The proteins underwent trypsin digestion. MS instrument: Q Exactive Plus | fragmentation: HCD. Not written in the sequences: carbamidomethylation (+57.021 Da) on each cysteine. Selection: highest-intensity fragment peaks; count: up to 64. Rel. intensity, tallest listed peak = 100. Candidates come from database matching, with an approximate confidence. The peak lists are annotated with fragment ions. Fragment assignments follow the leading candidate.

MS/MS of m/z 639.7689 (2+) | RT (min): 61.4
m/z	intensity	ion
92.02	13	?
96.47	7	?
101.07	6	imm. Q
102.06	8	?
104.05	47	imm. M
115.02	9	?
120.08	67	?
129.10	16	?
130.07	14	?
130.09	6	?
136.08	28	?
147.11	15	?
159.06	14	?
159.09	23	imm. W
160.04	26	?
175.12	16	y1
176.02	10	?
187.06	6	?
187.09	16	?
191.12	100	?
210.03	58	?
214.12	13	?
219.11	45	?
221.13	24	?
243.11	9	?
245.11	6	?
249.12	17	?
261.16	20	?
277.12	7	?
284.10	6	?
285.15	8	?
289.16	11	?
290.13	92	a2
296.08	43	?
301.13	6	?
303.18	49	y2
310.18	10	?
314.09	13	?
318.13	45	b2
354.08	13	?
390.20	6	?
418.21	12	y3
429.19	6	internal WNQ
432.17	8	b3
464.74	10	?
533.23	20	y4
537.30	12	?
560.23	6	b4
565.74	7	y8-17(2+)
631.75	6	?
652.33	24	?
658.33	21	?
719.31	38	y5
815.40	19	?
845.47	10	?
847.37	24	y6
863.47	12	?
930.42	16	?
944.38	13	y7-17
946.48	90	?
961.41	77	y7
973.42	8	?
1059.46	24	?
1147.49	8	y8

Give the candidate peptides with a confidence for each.
MWNQWDDQR
Probability: 0.99